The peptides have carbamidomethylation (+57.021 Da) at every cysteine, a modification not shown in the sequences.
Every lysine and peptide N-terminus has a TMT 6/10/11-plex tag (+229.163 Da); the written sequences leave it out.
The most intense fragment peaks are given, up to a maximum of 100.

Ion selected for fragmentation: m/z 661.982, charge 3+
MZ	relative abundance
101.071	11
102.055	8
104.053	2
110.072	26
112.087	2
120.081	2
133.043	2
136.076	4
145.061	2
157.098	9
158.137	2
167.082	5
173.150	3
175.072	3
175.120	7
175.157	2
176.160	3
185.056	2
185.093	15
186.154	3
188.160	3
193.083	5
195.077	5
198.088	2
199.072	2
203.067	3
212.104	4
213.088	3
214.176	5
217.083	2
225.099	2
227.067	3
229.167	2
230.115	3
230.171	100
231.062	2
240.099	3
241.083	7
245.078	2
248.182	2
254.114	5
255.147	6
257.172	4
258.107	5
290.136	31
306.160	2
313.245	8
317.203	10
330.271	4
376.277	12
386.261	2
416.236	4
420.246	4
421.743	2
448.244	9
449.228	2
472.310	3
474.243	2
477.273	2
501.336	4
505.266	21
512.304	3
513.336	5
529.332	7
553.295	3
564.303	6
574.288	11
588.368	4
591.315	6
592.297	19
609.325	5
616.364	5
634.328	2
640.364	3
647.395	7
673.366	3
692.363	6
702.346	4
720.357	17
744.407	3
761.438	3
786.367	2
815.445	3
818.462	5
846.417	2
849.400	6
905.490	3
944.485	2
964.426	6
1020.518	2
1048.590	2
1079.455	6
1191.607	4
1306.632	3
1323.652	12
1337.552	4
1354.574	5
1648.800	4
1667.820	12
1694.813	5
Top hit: SMGSQEDDSGNKPSS (prob. 99%)
Modifications: only the fixed ones; Molecular formula: C73[13C]8H132N20[15N]2O33S; Calculated monoisotopic mass: 1982.9257 Da; Share of listed intensity explained: 53%; Cleavages seen: 13 of 14; Source protein: COP9 signalosome complex subunit 3 (COPS3, Q9UNS2); Position in protein: 407-421; Specificity: one end was not made by the enzyme; Stretches of unproven order: none
What each peak is: 193.08 y2, 290.14 y3, 647.40 y4, 761.44 y5, 818.46 y6, 905.49 y7, 1020.52 y8, 317.20 b1, 448.24 b2, 505.27 b3, 592.30 b4, 720.36 b5, 849.40 b6, 964.43 b7, 1079.46 b8, 1337.55 b11, 1694.81 b12, 175.07 y2-H2O, 744.41 y5-NH3, 574.29 b4-H2O, 702.35 b5-H2O, 420.25 a2, 477.27 a3, 564.30 a4, 692.36 a5, 529.33 int GNK, 616.36 int SGNK, 101.07 immonium Q, 102.06 immonium E, 104.05 immonium M, 230.17 intact tag

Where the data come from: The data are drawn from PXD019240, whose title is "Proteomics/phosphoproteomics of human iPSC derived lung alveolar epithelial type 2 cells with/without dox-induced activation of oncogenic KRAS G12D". The biological material was derived from Homo sapiens. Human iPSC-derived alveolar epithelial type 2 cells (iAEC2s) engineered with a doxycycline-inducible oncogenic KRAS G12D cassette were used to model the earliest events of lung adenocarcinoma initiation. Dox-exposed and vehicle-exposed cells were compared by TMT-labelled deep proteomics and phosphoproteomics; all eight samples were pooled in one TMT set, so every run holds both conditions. Sample conditions: strain: iPSC line with NKX2-1 GFP and SFTPC tdTomato reporters; material: iPSC-derived alveolar epithelial type 2 cells; genotype: doxycycline-inducible KRAS G12D in AAVS1; extract: whole proteome; tmt mix: doxycycline vs vehicle. Digestion of the proteins employed trypsin. What were the spectra measured on? Q Exactive HF-X. Multiply charged fragments may be listed at their singly charged m/z, since the data were charge-deconvoluted.